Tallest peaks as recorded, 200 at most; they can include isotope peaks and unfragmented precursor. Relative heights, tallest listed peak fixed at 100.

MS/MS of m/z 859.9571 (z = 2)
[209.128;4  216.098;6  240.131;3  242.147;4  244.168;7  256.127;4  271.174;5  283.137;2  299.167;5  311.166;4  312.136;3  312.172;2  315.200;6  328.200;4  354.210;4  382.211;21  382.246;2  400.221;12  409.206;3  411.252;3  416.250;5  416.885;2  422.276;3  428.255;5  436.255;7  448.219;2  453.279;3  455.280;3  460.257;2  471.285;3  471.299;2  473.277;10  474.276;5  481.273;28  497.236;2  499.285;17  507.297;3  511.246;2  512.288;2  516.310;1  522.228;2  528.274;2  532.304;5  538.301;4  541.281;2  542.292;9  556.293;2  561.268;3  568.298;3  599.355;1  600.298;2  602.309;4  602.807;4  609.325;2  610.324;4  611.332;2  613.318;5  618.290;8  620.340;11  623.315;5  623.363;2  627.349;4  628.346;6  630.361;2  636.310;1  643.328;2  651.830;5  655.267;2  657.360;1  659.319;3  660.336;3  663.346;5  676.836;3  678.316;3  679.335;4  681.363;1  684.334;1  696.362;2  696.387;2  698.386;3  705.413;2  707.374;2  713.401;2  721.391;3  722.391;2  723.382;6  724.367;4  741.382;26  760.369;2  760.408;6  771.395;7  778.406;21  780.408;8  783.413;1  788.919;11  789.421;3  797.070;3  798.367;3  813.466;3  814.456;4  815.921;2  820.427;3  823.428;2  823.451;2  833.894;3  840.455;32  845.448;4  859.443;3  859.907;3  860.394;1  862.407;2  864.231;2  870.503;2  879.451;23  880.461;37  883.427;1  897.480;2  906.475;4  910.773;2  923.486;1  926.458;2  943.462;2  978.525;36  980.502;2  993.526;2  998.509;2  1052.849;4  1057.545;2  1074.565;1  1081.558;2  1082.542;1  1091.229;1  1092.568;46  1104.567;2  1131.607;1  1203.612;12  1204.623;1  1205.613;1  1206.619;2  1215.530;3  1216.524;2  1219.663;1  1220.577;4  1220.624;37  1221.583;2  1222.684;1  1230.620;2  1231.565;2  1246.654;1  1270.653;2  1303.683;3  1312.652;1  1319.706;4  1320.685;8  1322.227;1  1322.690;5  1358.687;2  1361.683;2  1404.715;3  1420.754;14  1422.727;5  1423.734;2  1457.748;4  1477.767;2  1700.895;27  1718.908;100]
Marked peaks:
m/z 244.168: y2
m/z 271.174: a4
m/z 299.167: b4
m/z 315.200: y3
m/z 382.211: b5-H2O
m/z 400.221: b5
m/z 416.250: y4
m/z 473.277: y5
m/z 481.273: b6-H2O
m/z 499.285: b6
m/z 602.309: y12-NH3(2+)
m/z 602.807: y12-NH3(2+)+i
m/z 609.325: b7-H2O
m/z 610.324: b7-NH3
m/z 611.332: b7-NH3+i
m/z 620.340: y6
m/z 627.349: b7
m/z 651.830: y13-NH3(2+)
m/z 721.391: y7
m/z 722.391: y7+i
m/z 723.382: b8-H2O
m/z 724.367: b8-NH3
m/z 741.382: b8
m/z 760.408: y15(2+)
m/z 778.406: y8
m/z 780.408: y16-NH3(2+)
m/z 788.919: y16(2+)
m/z 789.421: y16(2+)+i
m/z 815.921: y17-NH3(2+)
m/z 823.428: b9-NH3
m/z 840.455: b9
m/z 879.451: y9
m/z 923.486: b10-H2O
m/z 978.525: y10
m/z 980.502: b11-H2O
m/z 998.509: b11
m/z 1074.565: y11-H2O
m/z 1081.558: b12-H2O
m/z 1082.542: b12-NH3
m/z 1092.568: y11
m/z 1203.612: y12-NH3
m/z 1204.623: y12-NH3+i
m/z 1220.624: y12
m/z 1246.654: b13
m/z 1303.683: b14
m/z 1319.706: y13
m/z 1404.715: b15
m/z 1420.754: y14
m/z 1457.748: b16-H2O
m/z 1718.908: p
Putative peptide: AAGVTVQNVTGTFGTAPK, confident, 99%
Modifications: none
Molecular formula: C75H123N21O25
Calculated mass: 1717.8999 Da
Precursor error: -0.1 ppm
Bond coverage: 15 of 17
Protein match: TonB-linked outer membrane protein, SusC/RagA family (SAMN05444388_11091, A0A1M5SQC9)
Location: 264-281
Taxon: Flavobacterium johnsoniae

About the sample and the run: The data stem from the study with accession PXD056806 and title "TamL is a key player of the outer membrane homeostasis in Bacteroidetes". The sample material stems from Flavobacterium johnsoniae. Recorded for this sample: medium: CYE medium. The peptides result from digestion with trypsin. The instrument was timsTOF Pro.